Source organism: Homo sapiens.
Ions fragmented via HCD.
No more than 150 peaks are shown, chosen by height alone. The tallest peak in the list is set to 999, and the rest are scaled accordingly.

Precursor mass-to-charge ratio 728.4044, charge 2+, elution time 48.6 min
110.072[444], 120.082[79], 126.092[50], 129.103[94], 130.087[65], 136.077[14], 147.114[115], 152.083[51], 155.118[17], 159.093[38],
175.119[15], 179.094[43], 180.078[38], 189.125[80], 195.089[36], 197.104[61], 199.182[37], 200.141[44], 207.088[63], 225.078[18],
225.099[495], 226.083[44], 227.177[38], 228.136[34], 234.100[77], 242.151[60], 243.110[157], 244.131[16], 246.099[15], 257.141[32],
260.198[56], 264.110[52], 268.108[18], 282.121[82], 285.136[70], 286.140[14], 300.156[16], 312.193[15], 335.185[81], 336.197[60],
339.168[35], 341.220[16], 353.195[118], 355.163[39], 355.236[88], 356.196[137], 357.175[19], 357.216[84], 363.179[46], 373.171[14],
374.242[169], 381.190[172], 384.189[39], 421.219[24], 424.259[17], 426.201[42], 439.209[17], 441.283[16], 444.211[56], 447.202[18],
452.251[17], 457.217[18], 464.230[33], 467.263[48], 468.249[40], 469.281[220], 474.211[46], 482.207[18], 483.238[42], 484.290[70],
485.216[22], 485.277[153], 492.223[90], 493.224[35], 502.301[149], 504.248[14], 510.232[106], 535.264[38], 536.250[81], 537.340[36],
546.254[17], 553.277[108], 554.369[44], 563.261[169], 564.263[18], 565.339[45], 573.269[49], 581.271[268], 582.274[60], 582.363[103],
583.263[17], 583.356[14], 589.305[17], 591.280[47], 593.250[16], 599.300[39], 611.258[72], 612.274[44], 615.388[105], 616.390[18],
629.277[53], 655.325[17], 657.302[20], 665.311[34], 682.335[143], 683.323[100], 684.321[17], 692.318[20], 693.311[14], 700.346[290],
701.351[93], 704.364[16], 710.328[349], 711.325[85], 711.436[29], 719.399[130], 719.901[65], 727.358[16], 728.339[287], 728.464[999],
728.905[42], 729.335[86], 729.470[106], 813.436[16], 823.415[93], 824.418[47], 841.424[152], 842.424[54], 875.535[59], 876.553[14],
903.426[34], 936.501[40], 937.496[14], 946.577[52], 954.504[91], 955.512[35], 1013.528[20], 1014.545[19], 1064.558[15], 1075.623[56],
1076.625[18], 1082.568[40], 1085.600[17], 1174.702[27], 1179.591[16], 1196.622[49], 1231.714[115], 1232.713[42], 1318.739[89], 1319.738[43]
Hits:
* HSGVEAFIIQNIK, 99%
Formula: C66H106N18O19
Error: +4.2 ppm
Share of listed intensity explained: 58%
Protein's organism: Homo sapiens
Measured neutral mass: 1454.794 Da
Stretches of unproven order: F7-I8
Matched peaks: 110.072 H immonium | 120.082 F immonium | 129.103 y1-H2O | 130.087 y1-NH3 | 147.114 y1 | 197.104 a2 | 199.182 int(II-CO) | 200.141 int(NI-CO) | 207.088 b2-H2O | 225.099 b2 | 227.177 int(II) | 228.136 int(NI) | 242.151 int(IQ) | 243.110 int(QN) | 244.131 int(SGV) | 260.198 y2 | 264.110 b3-H2O | 282.121 b3 | 286.140 int(GVE) | 300.156 int(VEA) | 353.195 a4 | 355.236 int(IIQ) | 356.196 int(IQN) | 357.216 y3-NH3 | 363.179 b4-H2O | 373.171 int(SGVE) | 374.242 y3 | 381.190 b4 | 421.219 b8^2 | 469.281 int(IIQN) | 484.290 y4-H2O | 485.277 y4-NH3 | 492.223 b5-H2O | 493.224 b5-H2O isotope | 502.301 y4 | 510.232 b5 | 553.277 a6 | 563.261 b6-H2O | 564.263 b6-H2O isotope | 581.271 b6 | 582.274 b6 isotope | 615.388 y5 | 616.390 y5 isotope | 710.328 b7-H2O | 711.325 b7-H2O isotope | 711.436 y6-NH3 | 719.399 precursor-H2O^2 | 719.901 precursor-H2O^2 isotope | 823.415 b8-H2O | 824.418 b8-H2O isotope | 841.424 b8 | 842.424 b8 isotope | 875.535 y7 | 936.501 b9-H2O | 946.577 y8 | 954.504 b9 | 955.512 b9 isotope | 1064.558 b10-H2O | 1075.623 y9 | 1076.625 y9 isotope | 1082.568 b10 | 1174.702 y10 | 1179.591 b11-NH3 | 1196.622 b11 | 1231.714 y11 | 1232.713 y11 isotope | 1318.739 y12 | 1319.738 y12 isotope